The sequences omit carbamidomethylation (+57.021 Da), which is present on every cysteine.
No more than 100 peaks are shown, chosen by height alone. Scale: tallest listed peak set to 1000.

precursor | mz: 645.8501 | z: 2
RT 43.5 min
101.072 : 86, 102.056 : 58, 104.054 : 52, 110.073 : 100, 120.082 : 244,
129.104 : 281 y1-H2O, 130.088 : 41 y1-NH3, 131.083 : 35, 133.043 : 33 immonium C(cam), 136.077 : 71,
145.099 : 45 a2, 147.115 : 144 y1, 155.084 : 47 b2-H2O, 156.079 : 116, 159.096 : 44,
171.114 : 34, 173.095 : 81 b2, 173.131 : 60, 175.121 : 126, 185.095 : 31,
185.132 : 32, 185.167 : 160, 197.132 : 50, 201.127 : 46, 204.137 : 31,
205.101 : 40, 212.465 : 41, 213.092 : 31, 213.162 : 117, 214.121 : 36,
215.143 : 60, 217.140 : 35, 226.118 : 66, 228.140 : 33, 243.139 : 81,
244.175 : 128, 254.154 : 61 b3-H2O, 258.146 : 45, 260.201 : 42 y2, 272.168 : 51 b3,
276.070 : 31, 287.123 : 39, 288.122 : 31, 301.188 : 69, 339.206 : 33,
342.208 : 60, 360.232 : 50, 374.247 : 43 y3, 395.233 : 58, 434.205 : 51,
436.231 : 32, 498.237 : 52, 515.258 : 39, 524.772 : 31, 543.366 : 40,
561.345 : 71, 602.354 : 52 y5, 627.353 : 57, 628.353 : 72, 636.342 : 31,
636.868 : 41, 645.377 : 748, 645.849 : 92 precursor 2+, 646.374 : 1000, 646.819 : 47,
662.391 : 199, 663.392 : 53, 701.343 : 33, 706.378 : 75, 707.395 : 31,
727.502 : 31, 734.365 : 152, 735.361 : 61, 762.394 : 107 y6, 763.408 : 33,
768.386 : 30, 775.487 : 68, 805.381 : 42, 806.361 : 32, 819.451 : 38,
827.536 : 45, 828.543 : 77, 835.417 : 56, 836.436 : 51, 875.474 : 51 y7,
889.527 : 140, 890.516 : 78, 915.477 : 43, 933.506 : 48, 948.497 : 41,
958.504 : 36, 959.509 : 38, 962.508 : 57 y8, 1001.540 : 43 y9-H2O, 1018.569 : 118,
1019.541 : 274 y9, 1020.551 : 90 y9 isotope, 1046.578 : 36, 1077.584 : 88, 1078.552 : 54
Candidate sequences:
1. ATVGSICDLNLK [fairly confident, 90%]
Molecular formula: C54H95N15O19S | Theoretical neutral mass: 1289.6649 Da | Intensity explained: 20% | Bonds covered: 9 of 11 | Species: Homo sapiens | Peptide ends: one end was not made by the enzyme

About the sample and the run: The sample originates from Homo sapiens. Experimental condition: strain: HK-2; material: cells; treatment: sodium oxalate. Proteins were subjected to digestion with trypsin. Acquisition: HCD on Q Exactive.